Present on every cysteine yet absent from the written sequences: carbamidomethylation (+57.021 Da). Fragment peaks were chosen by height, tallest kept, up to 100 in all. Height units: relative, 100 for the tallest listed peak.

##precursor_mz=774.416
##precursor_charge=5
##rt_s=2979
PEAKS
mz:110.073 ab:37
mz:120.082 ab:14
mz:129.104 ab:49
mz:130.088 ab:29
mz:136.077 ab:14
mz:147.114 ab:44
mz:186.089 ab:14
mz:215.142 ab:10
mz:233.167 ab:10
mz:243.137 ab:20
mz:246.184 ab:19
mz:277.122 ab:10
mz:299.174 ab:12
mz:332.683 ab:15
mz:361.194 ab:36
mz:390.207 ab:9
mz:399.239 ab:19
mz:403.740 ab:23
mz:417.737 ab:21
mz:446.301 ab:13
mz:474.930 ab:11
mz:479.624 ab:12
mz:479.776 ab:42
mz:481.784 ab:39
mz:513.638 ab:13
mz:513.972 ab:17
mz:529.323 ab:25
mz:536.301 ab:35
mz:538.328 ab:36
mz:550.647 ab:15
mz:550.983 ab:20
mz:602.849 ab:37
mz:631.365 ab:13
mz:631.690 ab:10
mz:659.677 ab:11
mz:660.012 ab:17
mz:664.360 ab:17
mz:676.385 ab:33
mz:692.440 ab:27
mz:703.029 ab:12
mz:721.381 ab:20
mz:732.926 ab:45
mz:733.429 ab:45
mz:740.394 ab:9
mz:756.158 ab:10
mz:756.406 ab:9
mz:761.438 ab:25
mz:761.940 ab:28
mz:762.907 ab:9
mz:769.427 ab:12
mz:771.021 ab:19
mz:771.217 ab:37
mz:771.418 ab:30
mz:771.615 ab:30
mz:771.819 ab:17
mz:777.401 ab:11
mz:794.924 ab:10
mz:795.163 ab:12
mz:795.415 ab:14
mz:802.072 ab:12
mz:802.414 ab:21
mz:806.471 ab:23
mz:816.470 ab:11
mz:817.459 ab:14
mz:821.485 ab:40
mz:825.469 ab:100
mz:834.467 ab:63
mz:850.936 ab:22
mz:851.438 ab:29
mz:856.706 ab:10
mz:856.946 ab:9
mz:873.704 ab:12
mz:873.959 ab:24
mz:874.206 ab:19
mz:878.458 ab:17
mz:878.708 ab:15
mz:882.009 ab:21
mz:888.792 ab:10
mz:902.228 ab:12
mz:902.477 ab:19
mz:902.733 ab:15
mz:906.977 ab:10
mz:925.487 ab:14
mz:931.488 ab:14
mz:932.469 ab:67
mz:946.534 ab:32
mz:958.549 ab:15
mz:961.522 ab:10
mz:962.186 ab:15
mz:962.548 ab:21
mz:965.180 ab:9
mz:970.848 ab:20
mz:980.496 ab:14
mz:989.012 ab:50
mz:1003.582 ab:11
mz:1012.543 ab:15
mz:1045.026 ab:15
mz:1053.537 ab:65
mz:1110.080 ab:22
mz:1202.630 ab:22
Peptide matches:
- RLEHQGIKIEFIGQIELYYDRGNHHEFVSLVK (prob. 99%)
Mods: none
Molecular formula: C177H271N49O49
Cleavages seen: 23 of 31
Neutral mass: 3867.044 Da
Peak labels: 110.07 -> H immonium, 120.08 -> F immonium, 129.10 -> y1-H2O, 130.09 -> y1-NH3, 136.08 -> Y immonium, 147.11 -> y1, 186.09 -> internal QG, 215.14 -> y4-NH3^2+, 243.14 -> internal LE, 246.18 -> y2, 277.12 -> internal EF, 299.17 -> internal QGI, 332.68 -> b5^2+, 361.19 -> b6^2+, 390.21 -> internal IEF, 399.24 -> b3, 417.74 -> b7^2+, 446.30 -> y4, 474.93 -> y12^3+, 479.78 -> y8^2+, 481.78 -> b8^2+, 529.32 -> b9-H2O^2+, 536.30 -> b4, 538.33 -> b9^2+, 550.65 -> b14^3+, 550.98 -> b14^3+ M+1, 602.85 -> b10^2+, 659.68 -> y16^3+, 660.01 -> y16^3+ M+1, 664.36 -> b5, 676.39 -> b11^2+, 692.44 -> y6, 721.38 -> b6, 732.93 -> b12^2+, 733.43 -> b12^2+ M+1, 740.39 -> y18^3+, 761.44 -> b13^2+, 761.94 -> b13^2+ M+1, 771.02 -> prec-NH3^5+, 771.22 -> prec-NH3^5+ M+1, 771.42 -> prec-NH3^5+ M+2, 771.62 -> prec-NH3^5+ M+3, 806.47 -> a7, 816.47 -> b14-H2O^2+, 821.49 -> y7, 825.47 -> b14^2+, 834.47 -> b7, 850.94 -> y14^2+, 851.44 -> y14^2+ M+1, 882.01 -> b15^2+, 888.79 -> y22^3+, 932.47 -> y15^2+, 946.53 -> b16^2+, 958.55 -> y8, 970.85 -> b24^3+, 980.50 -> y16-NH3^2+, 989.01 -> y16^2+, 1045.03 -> y17-NH3^2+, 1053.54 -> y17^2+, 1110.08 -> y18^2+

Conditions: Sample species: Homo sapiens. For digestion, trypsin was used. Fragmentation was done with HCD.